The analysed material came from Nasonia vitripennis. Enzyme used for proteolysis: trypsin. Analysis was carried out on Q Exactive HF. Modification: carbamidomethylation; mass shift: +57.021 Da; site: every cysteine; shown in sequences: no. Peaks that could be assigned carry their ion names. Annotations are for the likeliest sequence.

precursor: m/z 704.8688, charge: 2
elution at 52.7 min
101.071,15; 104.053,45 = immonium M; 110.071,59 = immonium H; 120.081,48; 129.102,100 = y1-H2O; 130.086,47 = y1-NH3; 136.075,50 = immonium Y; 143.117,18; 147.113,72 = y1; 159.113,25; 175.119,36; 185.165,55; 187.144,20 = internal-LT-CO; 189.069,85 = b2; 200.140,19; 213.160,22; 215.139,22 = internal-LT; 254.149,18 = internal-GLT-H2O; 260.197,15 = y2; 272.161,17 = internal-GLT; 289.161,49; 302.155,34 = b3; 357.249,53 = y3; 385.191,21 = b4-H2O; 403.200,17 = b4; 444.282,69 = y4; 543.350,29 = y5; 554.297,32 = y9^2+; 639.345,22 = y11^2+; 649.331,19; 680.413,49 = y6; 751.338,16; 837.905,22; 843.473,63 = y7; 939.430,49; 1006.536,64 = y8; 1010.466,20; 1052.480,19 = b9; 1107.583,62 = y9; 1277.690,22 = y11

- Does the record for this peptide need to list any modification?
  No, none.

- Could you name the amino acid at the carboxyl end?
  Residue: lysine (K).

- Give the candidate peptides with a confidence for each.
  MGLTYYHVSPLK, probability 0.99

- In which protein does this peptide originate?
  Apolipophorins (100120378, A0A7M7G5E8), residues 3244 to 3255.

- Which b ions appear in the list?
  b2, b3, b4 and b9.

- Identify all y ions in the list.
  y1, y2, y3, y4, y5, y6, y7, y8, y9 and y11.

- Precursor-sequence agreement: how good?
  Error +0.7 ppm vs. calculated m/z 704.8683.